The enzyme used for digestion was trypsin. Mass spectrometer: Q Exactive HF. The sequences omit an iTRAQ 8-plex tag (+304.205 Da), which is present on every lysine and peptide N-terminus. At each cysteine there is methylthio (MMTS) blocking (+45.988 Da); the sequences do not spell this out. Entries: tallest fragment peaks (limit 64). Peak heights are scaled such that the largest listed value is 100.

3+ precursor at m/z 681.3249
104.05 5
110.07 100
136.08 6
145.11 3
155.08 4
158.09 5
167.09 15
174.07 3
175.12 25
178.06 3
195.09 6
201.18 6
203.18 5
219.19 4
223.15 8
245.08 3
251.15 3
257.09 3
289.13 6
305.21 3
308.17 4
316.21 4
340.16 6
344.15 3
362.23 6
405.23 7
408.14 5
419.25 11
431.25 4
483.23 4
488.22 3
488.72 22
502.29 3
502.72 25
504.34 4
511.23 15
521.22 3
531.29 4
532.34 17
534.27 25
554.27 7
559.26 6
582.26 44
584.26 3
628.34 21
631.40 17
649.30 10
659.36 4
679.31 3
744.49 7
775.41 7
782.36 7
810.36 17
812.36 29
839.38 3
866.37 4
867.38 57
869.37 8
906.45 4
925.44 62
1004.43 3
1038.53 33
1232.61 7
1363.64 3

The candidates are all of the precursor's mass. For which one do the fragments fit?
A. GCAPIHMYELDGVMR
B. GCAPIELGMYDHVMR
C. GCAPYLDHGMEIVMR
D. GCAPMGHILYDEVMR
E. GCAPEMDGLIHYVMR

Pick D, GCAPMGHILYDEVMR. b and y ions matched: 7 for A, 7 for B, 7 for C, 18 for D and 7 for E.

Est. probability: 0.99
Interpreted peaks:
104.05,imm M
110.07,imm H
136.08,imm Y
158.09,y1-NH3
167.09,GH-CO internal
175.12,y1
195.09,GH internal
223.15,HI-CO internal
245.08,DE internal
251.15,HI internal
289.13,y2-NH3
308.17,GHI internal
344.15,DEV internal
362.23,b1
405.23,y3
408.14,YDE internal
483.23,a2
502.72,b7++
511.23,b2
521.22,LYDE internal
534.27,y4
554.27,a3
559.26,b8++
582.26,b3
649.30,y5
679.31,b4
782.36,a5
810.36,b5
812.36,y6
839.38,a6
867.38,b6
925.44,y7
1004.43,b7
1038.53,y8
1232.61,y10
1363.64,y11